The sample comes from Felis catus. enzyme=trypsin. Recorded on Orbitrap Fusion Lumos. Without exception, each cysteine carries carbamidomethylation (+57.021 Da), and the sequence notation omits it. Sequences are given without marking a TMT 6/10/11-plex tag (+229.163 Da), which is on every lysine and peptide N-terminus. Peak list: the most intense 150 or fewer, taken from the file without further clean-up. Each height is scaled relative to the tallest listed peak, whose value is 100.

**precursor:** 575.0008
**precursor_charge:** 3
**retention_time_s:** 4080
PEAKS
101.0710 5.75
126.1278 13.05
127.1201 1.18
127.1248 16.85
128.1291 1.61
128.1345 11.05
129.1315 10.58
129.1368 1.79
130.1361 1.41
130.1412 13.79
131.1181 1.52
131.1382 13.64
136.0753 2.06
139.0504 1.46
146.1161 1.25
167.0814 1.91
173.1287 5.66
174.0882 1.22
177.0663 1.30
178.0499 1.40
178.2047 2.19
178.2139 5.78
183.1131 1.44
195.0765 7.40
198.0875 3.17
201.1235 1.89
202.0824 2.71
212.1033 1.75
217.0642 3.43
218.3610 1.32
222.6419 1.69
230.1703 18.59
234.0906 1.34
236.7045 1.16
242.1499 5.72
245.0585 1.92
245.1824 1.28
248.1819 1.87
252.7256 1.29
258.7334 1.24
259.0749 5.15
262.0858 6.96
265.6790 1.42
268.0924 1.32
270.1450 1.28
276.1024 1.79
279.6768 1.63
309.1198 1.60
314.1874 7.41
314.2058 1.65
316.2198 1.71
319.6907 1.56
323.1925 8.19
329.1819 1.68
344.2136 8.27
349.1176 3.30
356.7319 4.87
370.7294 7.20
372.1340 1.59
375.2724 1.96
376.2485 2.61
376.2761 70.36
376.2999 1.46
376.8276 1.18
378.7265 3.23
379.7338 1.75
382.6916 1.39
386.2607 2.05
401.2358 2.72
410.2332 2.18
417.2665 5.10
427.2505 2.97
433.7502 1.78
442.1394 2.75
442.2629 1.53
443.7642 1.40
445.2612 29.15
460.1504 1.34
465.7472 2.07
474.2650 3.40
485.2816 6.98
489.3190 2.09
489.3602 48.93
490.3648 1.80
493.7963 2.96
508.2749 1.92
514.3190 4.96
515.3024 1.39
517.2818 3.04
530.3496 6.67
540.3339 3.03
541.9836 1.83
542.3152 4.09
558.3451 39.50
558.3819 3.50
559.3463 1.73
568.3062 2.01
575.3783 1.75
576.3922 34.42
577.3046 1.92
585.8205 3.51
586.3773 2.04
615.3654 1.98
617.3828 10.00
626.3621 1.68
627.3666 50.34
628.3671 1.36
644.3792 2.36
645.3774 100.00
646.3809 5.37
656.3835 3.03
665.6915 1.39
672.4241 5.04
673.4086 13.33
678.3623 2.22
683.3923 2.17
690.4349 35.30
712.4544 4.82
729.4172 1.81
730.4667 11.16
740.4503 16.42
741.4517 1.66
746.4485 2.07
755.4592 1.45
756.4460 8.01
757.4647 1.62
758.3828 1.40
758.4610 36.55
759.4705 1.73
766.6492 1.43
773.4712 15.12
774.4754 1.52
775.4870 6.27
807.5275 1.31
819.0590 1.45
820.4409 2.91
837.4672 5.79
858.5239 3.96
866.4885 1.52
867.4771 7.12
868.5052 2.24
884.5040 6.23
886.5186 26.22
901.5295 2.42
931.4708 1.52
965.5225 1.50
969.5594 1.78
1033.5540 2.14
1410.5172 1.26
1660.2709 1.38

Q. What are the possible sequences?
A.
* NTLSLQM[+15.9949]NSLK (confidence 99%)

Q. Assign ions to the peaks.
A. imm(Q) at 101.0710, tag reporter at 126.1278, tag reporter at 127.1201, tag reporter at 127.1248, tag reporter at 128.1291, tag reporter at 128.1345, tag reporter at 129.1315, tag reporter at 129.1368, tag reporter at 130.1361, tag reporter at 130.1412, tag reporter at 131.1382, int(LS-CO) at 173.1287, int(NS-CO) at 174.0882, int(LS-H2O) at 183.1131, int(LS) at 201.1235, int(NS) at 202.0824, cleaved tag at 230.1703, int(M[+15.9949]N-CO) at 234.0906, int(LQ) at 242.1499, y2²⁺ at 245.1824, int(M[+15.9949]N) at 262.0858, int(QM[+15.9949]) at 276.1024, int(LSL) at 314.2058, a1 at 316.2198, int(SLQ) at 329.1819, b1 at 344.2136, int(M[+15.9949]NS) at 349.1176, y1 at 376.2761, y5-H2O²⁺ at 410.2332, a2 at 417.2665, b2-H2O at 427.2505, int(LSLQ) at 442.2629, b2 at 445.2612, y6-H2O²⁺ at 474.2650, y2 at 489.3602, y2+i at 490.3648, a3 at 530.3496, b3-H2O at 540.3339, b3 at 558.3451, y3-H2O at 558.3819, b3+i at 559.3463, a4 at 617.3828, b4-H2O at 627.3666, b4-H2O+i at 628.3671, b4 at 645.3774, b4+i at 646.3809, y4-H2O at 672.4241, y4-NH3 at 673.4086, y4 at 690.4349, a5 at 730.4667, b5-H2O at 740.4503, b5-H2O+i at 741.4517, b5 at 758.4610, b5+i at 759.4705, y5-CH4SO at 773.4712, y5-CH4SO+i at 774.4754, y5-NH3 at 820.4409, y5 at 837.4672, a6 at 858.5239, b6-H2O at 868.5052, b6 at 886.5186, y6-CH4SO at 901.5295, y6 at 965.5225, b7-CH4SO at 969.5594, b7 at 1033.5540

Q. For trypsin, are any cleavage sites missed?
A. No site was missed.

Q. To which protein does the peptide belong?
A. IgH variable region (A0A291NGT3), residues 96 to 106.